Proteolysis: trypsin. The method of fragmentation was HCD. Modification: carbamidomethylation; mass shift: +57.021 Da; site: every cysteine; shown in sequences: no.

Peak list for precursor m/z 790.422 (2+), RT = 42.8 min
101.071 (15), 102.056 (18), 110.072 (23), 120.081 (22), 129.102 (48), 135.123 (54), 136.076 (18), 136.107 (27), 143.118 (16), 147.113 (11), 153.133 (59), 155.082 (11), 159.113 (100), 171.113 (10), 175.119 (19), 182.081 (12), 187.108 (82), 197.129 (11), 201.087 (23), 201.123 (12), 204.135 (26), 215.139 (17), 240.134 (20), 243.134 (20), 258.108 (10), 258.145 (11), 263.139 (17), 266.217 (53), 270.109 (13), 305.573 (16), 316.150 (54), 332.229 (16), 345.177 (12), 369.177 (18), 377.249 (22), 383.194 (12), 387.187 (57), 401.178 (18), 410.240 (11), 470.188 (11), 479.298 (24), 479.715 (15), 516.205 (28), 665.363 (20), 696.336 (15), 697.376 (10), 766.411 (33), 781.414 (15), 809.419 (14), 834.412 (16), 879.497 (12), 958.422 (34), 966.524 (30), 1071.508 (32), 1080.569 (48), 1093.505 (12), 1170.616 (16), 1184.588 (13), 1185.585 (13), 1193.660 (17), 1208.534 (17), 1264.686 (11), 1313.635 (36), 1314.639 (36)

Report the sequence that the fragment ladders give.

The neutral mass of the precursor (m/z 790.422, 2+) is 1578.829 Da.

y fragments, read from the C-terminus, starting with one water and one proton (19.018):
y1 147.113: +128.095 = K
y2 204.135: +57.022 = G
y3 332.229: +128.094 = K
y4 479.298: +147.069 = F
y? 665.363: +186.065 = a gap, perhaps W, or A + D, or E + G
y? 766.411: +101.048 = T
y? 879.497: +113.086 = L/I
y? 966.524: +87.027 = S
y? 1080.569: +114.045 = N
y? 1193.660: +113.091 = L/I
y? 1264.686: +71.026 = A
What remains between the final y ion and the whole peptide (MH+)? 315.15 = unidentified residues

From the N-terminus, the b series, with one proton (1.007) as its origin:
b2 187.108: +186.101 = a gap, perhaps S + V
b3 316.150: +129.042 = E
b4 387.187: +71.037 = A

These singly charged ions give only part of the sequence: {186.101}EALNSLT{186.065}FKGK. Mass does not tell L from I, so L stands for either.

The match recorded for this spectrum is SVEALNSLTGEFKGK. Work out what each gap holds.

Gap 186.101 -> SV (186.100)
Gap 186.065 -> GE (186.064)
Its calculated mass is 1578.825 Da, and the precursor gives 1578.829.

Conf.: 99%
Ion assignments: y1 at 147.113, y2 at 204.135, y3 at 332.229, y4 at 479.298, y6 at 665.363, y7 at 766.411, y8 at 879.497, y9 at 966.524, y10 at 1080.569, y11 at 1193.660, y12 at 1264.686, y13^2 at 697.376, b2 at 187.108, b3 at 316.150, b4 at 387.187, y1-H2O at 129.102, b4-H2O at 369.177, a2 at 159.113, precursor-H2O^2 at 781.414, immonium E at 102.056, immonium F at 120.081